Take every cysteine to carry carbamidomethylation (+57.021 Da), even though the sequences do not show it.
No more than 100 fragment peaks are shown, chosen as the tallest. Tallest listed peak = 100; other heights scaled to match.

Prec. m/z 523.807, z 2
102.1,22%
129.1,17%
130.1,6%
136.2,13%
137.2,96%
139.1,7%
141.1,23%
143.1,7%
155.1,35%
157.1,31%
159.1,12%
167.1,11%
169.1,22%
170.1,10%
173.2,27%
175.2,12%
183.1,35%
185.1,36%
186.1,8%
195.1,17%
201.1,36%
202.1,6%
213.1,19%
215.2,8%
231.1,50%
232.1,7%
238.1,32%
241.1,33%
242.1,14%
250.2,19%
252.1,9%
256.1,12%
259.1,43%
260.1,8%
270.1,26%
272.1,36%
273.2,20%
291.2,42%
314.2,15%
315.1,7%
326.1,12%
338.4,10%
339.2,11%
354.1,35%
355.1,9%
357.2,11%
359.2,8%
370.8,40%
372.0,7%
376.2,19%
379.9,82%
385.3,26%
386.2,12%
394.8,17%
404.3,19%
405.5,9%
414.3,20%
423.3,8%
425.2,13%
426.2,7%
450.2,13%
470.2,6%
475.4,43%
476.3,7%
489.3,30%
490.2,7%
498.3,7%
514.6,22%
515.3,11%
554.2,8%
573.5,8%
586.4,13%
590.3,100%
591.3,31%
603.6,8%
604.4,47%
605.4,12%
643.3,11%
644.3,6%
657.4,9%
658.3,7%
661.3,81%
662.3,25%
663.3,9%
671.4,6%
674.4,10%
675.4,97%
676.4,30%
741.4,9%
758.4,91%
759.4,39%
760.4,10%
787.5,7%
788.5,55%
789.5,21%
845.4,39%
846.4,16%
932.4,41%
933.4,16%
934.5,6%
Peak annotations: 102.1 [a_1]; 155.1 [y_1]; 231.1 [a_2]; 238.1 [y_4²⁺]; 241.1 [b_2-H2O]; 259.1 [b_2]; 291.2 [y_2]; 338.4 [y_6²⁺]; 354.1 [b_3-H2O]; 355.1 [b_3-H2O+i]; 394.8 [y_7²⁺]; 404.3 [y_3]; 425.2 [b_4-H2O]; 475.4 [y_4]; 476.3 [y_4+i]; 554.2 [b_5-H2O]; 586.4 [y_5-H2O]; 604.4 [y_5]; 605.4 [y_5+i]; 643.3 [b_6]; 644.3 [b_6+i]; 675.4 [y_6]; 676.4 [y_6+i]; 788.5 [y_7]; 789.5 [y_7+i]
Plausible peptides:
1. EELAEALK[Label:13C(6)15N(2)]K[Label:13C(6)15N(2)] 99%
Elemental formula: C33[13C]12H79N7[15N]4O16
Calculated monoisotopic mass: 1045.5990 Da
Intensity explained: 31%
Cleavages seen: 7 of 8
Protein's organism: Homo sapiens
Order not shown by the fragments: none

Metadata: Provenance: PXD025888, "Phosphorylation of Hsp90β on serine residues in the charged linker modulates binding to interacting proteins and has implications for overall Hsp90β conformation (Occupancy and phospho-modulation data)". Species sampled: Homo sapiens. The data come from Orbitrap Fusion. Low-resolution MS/MS; allow 0.5 m/z on fragment masses.